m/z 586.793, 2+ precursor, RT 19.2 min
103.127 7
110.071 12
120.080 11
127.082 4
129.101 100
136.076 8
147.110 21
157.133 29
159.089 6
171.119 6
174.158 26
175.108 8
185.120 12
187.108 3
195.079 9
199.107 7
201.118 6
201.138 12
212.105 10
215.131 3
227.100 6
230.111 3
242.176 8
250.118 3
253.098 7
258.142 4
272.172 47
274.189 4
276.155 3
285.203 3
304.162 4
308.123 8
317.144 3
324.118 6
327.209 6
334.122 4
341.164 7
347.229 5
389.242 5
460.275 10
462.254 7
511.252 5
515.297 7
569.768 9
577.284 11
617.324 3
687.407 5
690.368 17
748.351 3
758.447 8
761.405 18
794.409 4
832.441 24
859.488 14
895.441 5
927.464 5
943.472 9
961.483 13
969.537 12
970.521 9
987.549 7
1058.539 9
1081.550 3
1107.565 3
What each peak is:
m/z 147.110: y1+
m/z 347.229: y3+
m/z 462.254: y4+
m/z 577.284: y5+
m/z 690.368: y6+
m/z 761.405: y7+
m/z 832.441: y8+
m/z 961.483: y9+
m/z 1058.539: y10+
m/z 212.105: b2+
m/z 129.101: y1-H2O+
m/z 943.472: y9-H2O+
m/z 195.079: b2-NH3+
m/z 324.118: b3-NH3+
What it could be:
#1 NPEAALDDSLK	0.99
Modified residues: none
Molecular formula: C49H81N13O20
Explained intensity: 39%
Precursor neutral mass: 1171.571 Da

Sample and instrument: The protease here was trypsin.